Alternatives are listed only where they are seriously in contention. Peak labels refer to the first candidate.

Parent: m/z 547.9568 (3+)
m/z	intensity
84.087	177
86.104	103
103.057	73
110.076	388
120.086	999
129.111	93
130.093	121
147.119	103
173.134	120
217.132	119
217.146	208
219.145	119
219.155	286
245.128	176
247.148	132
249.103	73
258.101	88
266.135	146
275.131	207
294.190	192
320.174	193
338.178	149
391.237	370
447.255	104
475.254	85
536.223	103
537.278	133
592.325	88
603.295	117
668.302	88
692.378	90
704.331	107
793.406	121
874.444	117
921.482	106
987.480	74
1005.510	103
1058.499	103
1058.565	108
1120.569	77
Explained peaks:
y2 +FK 294.190
y3 +P 391.237
y6 +LGM 692.378
y7 +T 793.406
y8 +Q 921.482
y9 +H 1058.565
b2 +FV 247.148
b4 +SL 447.255
b10 1120.569
y6-NH3^2+ 338.178
a2 219.145
Top hit: FVSLHHQTLGMPFK, probability 99%
Mods: none; Molecular formula: C77H116N20O18S; Calculated mass: 1640.8497 Da; Taxon: Helicobacter pylori; Precursor neutral mass: 1640.849 Da

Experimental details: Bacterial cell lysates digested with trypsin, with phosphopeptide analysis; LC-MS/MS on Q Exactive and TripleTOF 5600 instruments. Experimental condition: organism: Helicobacter pylori. Proteins were proteolysed with trypsin.